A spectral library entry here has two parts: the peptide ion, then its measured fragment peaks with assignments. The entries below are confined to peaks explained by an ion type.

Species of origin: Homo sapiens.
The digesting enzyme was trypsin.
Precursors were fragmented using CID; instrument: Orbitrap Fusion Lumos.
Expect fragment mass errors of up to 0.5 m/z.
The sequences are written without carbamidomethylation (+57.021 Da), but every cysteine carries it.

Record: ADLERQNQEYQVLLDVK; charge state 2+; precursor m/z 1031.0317
688.4 (39.7) b11^2, 738.2 (30.6) b12^2,
851.2 (27.4) b14^2, 955.6 (35.7) b8,
995.6 (27.8) y16^2, 1021.7 (47.3) parent-H2O^2,
1084.6 (32.9) b9, 1085.6 (22.6) b9+i,
1247.6 (45.5) b10, 1375.7 (48.9) b11,
1474.9 (44.2) b12, 1475.8 (29.6) b12+i,
1588.0 (31.7) b13, 1815.9 (100.0) b15,
1817.0 (56.3) b15+i
Chance of being right: 99%